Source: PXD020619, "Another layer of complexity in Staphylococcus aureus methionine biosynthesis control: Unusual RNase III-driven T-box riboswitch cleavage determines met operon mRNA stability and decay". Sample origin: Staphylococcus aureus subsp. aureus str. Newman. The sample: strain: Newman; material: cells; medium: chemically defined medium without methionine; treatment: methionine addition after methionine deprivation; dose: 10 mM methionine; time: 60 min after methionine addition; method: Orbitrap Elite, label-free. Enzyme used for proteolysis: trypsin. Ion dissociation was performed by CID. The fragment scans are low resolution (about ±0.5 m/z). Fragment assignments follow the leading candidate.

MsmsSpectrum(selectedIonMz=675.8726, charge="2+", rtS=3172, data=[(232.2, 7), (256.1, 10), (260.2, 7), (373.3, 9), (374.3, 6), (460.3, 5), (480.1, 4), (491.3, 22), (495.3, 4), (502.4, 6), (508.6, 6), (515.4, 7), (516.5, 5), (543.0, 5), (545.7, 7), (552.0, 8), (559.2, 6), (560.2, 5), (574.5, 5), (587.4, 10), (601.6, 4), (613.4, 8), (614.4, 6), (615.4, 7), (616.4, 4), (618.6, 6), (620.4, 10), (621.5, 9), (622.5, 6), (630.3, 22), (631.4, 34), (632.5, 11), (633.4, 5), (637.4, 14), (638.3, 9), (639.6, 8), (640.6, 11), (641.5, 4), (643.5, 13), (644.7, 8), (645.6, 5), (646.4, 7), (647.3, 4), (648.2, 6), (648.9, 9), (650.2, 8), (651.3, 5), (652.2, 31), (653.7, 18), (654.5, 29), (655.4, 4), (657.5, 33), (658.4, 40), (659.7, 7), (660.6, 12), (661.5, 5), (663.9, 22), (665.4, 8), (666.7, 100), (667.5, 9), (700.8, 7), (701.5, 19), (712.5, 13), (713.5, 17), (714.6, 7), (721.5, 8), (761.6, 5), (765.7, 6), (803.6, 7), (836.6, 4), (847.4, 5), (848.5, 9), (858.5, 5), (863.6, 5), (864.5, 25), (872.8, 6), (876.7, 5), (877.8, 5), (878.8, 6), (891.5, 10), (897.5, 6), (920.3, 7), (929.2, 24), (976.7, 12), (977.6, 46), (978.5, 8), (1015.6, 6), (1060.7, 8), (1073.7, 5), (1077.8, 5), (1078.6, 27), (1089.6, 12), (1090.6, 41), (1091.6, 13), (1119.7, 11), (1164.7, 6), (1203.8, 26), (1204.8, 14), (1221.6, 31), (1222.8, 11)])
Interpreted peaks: y_2 at 232.2, b_2-17 at 256.1, y_4 at 460.3, y_6-17 at 613.4, y_6 at 630.3, precursor-18^2 at 666.7, y_7 at 701.5, b_6 at 721.5, y_8 at 864.5, b_8 at 891.5, y_9 at 977.6, y_9 iso1 at 978.5, y_10 at 1078.6, b_10 at 1119.7
Leading candidate: (cam)-SKTLYAGIIDGR (tentative, 40%); or SK(cam)TLYAGIIDGR (speculative, 30%); or anything else (speculative, 30%)
Observed mass: 1349.731 Da